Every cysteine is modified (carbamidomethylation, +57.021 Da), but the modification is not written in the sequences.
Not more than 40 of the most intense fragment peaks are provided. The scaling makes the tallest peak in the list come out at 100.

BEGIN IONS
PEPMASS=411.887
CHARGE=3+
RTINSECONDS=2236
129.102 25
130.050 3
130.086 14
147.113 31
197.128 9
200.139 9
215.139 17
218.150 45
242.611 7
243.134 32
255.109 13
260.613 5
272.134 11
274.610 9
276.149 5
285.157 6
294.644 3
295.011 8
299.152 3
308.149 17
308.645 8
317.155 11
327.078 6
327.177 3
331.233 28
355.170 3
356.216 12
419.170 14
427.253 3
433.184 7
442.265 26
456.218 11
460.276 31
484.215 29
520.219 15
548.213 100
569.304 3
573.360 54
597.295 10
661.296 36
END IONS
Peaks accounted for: 129.102 (y1-H2O), 130.086 (y1-NH3), 147.113 (y1), 200.139 (y2-H2O), 215.139 (internal EL-CO), 218.150 (y2), 243.134 (internal EL), 255.109 (b2-NH3), 272.134 (b2), 274.610 (b4++), 331.233 (y3), 355.170 (b3-CH4SO), 356.216 (internal ELL), 419.170 (b3), 427.253 (internal LEIA), 433.184 (internal RM(+15.99)E), 442.265 (y4-H2O), 460.276 (y4), 484.215 (b4-CH4SO), 520.219 (a4), 548.213 (b4), 573.360 (y5), 597.295 (b5-CH4SO), 661.296 (b5)
Top candidate: DRM(+15.99)ELLEIAK (high)
Intensity explained: 84%
Backbone bonds with an ion: 8 of 9
Protein's organism: Homo sapiens
Observed mass: 1232.639 Da
Residues the ladder does not order: D1-R2

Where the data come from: Organism(s): Homo sapiens. The peptides result from digestion with trypsin. The spectra were recorded with HCD fragmentation.